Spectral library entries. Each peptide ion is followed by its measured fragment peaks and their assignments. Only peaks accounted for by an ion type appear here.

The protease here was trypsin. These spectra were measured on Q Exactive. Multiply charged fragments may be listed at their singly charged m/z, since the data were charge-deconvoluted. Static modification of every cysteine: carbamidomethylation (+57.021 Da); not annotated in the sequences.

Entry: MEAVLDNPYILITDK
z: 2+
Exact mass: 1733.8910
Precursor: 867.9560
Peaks
Ion at 104.053, int. 17 (imm M)
Ion at 129.102, int. 17 (y1-H2O)
Ion at 130.086, int. 5 (y1-NH3)
Ion at 136.075, int. 16 (imm Y)
Ion at 143.117, int. 15 (AV-CO internal)
Ion at 147.112, int. 14 (y1)
Ion at 171.112, int. 11 (AV internal)
Ion at 199.179, int. 9 (IL-CO internal)
Ion at 201.086, int. 8 (EA internal)
Ion at 227.174, int. 10 (IL internal)
Ion at 233.094, int. 32 (a2)
Ion at 233.128, int. 7 (PY-CO internal)
Ion at 261.089, int. 87 (b2)
Ion at 261.121, int. 10 (PY internal)
Ion at 262.140, int. 7 (y2)
Ion at 300.153, int. 9 (EAV internal)
Ion at 332.126, int. 100 (b3)
Ion at 363.186, int. 24 (y3)
Ion at 374.207, int. 9 (PYI internal)
Ion at 403.198, int. 18 (a4)
Ion at 431.192, int. 10 (b4)
Ion at 476.269, int. 13 (y4)
Ion at 487.287, int. 6 (PYIL internal)
Ion at 589.353, int. 17 (y5)
Ion at 962.553, int. 23 (y8)
Ion at 1191.622, int. 11 (y10)
Ion at 1304.704, int. 9 (y11)
$$$$
Certainty: confident

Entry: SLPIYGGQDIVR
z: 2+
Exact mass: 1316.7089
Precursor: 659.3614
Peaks
Ion at 136.075, int. 8 (imm Y)
Ion at 158.092, int. 1 (y1-NH3)
Ion at 173.128, int. 24 (a2)
Ion at 175.118, int. 9 (y1)
Ion at 183.148, int. 86 (LP-CO internal)
Ion at 201.122, int. 8 (b2)
Ion at 211.143, int. 33 (LP internal)
Ion at 274.187, int. 2 (y2)
Ion at 280.164, int. 1 (b3-H2O)
Ion at 298.175, int. 7 (b3)
Ion at 358.133, int. 2 (GGQD internal)
Ion at 374.206, int. 5 (PIY internal)
Ion at 387.270, int. 9 (y3)
Ion at 502.296, int. 1 (y4)
Ion at 630.359, int. 1 (y5)
Ion at 687.375, int. 7 (y6)
Ion at 727.377, int. 1 (y7-NH3)
Ion at 744.396, int. 40 (y7)
Ion at 890.435, int. 1 (y8-NH3)
Ion at 907.457, int. 100 (y8)
Ion at 1020.542, int. 14 (y9)
Ion at 1117.594, int. 31 (y10)
$$$$
Certainty: confident

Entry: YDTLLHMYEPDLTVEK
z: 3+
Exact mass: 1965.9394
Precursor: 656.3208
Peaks
Ion at 102.055, int. 5 (imm E)
Ion at 110.071, int. 21 (imm H)
Ion at 129.102, int. 15 (y1-H2O)
Ion at 130.086, int. 5 (y1-NH3)
Ion at 136.075, int. 100 (imm Y)
Ion at 147.112, int. 13 (y1)
Ion at 173.128, int. 19 (TV-CO internal)
Ion at 187.144, int. 5 (TL-CO internal)
Ion at 201.123, int. 9 (TV internal)
Ion at 213.087, int. 6 (PD internal)
Ion at 215.138, int. 4 (TL internal)
Ion at 251.102, int. 17 (a2)
Ion at 251.149, int. 7 (LH internal)
Ion at 258.144, int. 8 (y2-H2O)
Ion at 269.107, int. 4 (HM internal)
Ion at 276.154, int. 5 (y2)
Ion at 279.097, int. 12 (b2)
Ion at 326.170, int. 4 (PDL internal)
Ion at 375.222, int. 4 (y3)
Ion at 380.144, int. 4 (b3)
Ion at 401.221, int. 6 (y7²⁺)
Ion at 476.270, int. 5 (y4)
Ion at 589.352, int. 5 (y5)
Ion at 801.433, int. 17 (y7)
Ion at 1361.637, int. 5 (y11)
Ion at 1688.846, int. 5 (y14)
$$$$
Certainty: confident

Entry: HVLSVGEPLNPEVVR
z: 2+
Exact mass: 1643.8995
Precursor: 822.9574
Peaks
Ion at 110.071, int. 61 (imm H)
Ion at 175.118, int. 11 (y1)
Ion at 209.139, int. 100 (a2)
Ion at 227.102, int. 3 (EP internal)
Ion at 237.134, int. 87 (b2)
Ion at 332.207, int. 38 (b3-H2O)
Ion at 350.218, int. 13 (b3)
Ion at 419.238, int. 8 (b4-H2O)
Ion at 437.250, int. 4 (b4)
Ion at 518.305, int. 6 (b5-H2O)
Ion at 599.346, int. 8 (y5)
Ion at 722.373, int. 7 (b7)
Ion at 923.527, int. 48 (y8)
Ion at 1109.591, int. 37 (y10)
Ion at 1408.770, int. 51 (y13)
$$$$
Certainty: confident